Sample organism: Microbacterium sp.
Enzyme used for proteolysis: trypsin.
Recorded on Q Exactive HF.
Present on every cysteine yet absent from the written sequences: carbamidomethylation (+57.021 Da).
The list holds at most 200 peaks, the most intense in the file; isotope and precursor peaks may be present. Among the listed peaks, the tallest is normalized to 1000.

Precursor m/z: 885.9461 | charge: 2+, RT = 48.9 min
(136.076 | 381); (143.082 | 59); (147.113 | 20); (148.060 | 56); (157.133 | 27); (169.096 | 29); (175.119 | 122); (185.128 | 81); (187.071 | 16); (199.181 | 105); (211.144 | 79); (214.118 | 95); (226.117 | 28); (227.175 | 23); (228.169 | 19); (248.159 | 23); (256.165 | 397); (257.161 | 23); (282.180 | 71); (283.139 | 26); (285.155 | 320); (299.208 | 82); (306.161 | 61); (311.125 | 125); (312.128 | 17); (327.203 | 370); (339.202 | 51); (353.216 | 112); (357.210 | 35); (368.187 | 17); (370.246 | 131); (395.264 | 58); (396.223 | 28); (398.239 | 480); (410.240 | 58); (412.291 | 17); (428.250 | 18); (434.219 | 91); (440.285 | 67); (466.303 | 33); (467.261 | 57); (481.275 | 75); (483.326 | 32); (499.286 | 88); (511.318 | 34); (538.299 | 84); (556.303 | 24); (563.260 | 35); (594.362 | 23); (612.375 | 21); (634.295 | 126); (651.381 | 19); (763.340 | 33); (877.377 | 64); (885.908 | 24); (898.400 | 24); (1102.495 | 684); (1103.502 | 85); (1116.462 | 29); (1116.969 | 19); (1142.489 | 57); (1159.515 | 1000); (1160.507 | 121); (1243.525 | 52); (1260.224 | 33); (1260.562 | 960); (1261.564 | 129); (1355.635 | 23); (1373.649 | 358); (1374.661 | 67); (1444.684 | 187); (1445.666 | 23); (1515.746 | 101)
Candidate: AAIAALTGPQNEAEQMR
ID confidence: very strong
Modifications: none | Calculated monoisotopic mass: 1769.8730 Da | Precursor error: +2.6 ppm | Explained intensity: 70% | Bonds covered: 14 of 16 | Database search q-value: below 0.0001
Peak identities:
175.119: y1
306.161: y2
434.219: y3
563.260: y4
634.295: y5
763.340: y6
877.377: y7
1102.495: y9
1159.515: y10
1260.562: y11
1373.649: y12
1444.684: y13
143.082: b2
256.165: b3
327.203: b4
398.239: b5
511.318: b6
612.375: b7
1142.489: y10-NH3
1355.635: y12-H2O
594.362: b7-H2O
651.381: b8-H2O
228.169: a3
299.208: a4
370.246: a5
483.326: a6
157.133: AI-CO internal
185.128: AI internal
226.117: PQ internal
283.139: GPQ internal
357.210: AALT internal
1103.502: y9 isotope
1261.564: y11 isotope
1374.661: y12 isotope